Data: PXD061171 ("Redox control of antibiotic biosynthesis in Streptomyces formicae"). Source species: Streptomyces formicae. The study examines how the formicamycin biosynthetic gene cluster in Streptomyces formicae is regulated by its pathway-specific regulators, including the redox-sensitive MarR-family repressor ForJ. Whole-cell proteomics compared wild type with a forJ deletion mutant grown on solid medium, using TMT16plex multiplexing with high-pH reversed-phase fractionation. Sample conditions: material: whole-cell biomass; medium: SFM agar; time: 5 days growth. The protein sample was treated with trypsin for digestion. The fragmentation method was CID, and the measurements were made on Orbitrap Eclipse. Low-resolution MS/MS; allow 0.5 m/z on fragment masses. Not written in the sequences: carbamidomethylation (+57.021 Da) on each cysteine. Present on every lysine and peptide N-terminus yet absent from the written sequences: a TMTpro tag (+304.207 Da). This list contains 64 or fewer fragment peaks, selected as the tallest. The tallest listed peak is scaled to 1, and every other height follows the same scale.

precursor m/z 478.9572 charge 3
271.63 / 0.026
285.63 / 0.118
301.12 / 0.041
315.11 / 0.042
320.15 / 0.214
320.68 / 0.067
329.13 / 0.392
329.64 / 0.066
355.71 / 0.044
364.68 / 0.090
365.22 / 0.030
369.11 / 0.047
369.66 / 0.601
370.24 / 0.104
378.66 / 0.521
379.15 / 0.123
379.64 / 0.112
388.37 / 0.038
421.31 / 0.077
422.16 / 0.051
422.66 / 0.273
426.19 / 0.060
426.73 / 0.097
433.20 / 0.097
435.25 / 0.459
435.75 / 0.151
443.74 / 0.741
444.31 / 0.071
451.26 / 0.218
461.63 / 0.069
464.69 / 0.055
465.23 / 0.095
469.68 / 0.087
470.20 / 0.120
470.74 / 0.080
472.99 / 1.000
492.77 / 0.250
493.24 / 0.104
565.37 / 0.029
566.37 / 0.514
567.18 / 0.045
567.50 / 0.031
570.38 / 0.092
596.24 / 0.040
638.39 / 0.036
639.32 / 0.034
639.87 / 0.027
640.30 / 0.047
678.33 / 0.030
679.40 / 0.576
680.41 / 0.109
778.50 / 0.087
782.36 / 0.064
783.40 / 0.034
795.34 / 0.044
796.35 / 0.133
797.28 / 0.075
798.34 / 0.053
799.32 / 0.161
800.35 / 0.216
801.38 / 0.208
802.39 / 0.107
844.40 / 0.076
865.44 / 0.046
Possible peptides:
  GAHSVLDK	0.99
Chemical formula: C51[13C]14H109N13[15N]4O18; Precursor error: +0.7 ppm; Intensity explained: 55%; Backbone bonds with an ion: 5 of 7; Source protein: L-arabinose-binding periplasmic protein AraF (KY5_6183, A0A291QHL6); Protein positions: 187-194; Organism: Streptomyces formicae; Neutral mass: 1433.850 Da; Order not shown by the fragments: G1-H3
Explained peaks: y1 at 451.26, y2 at 566.37, y3 at 679.40, y4 at 778.50, y5 at 865.44, b3 at 570.38, b3++ at 285.63, b4++ at 329.13, b5++ at 378.66, b6++ at 435.25, b4-H2O++ at 320.15, b5-H2O++ at 369.66, b2 or y5++ at 433.20, b7++ or y6-H2O++ at 492.77, parent-H2O+++ at 472.99, y2 iso1 at 567.18, y3 iso1 at 680.41